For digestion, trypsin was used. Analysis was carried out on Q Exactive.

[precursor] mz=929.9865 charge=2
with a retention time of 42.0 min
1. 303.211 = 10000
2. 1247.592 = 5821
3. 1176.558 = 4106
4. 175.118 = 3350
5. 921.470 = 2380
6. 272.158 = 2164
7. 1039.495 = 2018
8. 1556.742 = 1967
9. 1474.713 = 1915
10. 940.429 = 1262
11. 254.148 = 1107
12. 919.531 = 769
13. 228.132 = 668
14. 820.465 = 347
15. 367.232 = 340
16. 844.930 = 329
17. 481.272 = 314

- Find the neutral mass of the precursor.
  Computed: 1857.958 Da. Method: (m/z − 1.00728) × 2.

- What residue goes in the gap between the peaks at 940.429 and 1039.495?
  That is a gap of 99.066, so it matches valine (V) (residue mass 99.068).

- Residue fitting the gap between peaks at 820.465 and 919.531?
  The match is valine (V): gap 99.066, residue mass 99.068.

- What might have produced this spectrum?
  GITINIAHVEYETDKR
Probability correct: 0.99
Alternatives: none

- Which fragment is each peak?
  175.118 [y1] | 303.211 [y2] | 940.429 [y7] | 1039.495 [y8] | 1176.558 [y9] | 1247.592 [y10] | 1474.713 [y12] | 844.930 [y14 2+] | 272.158 [b3] | 820.465 [b8] | 919.531 [b9] | 1556.742 [b14] | 254.148 [b3-H2O] | 367.232 [b4-H2O] | 481.272 [b5-H2O] | 921.470 [p-NH3 2+] | 228.132 [internal IN]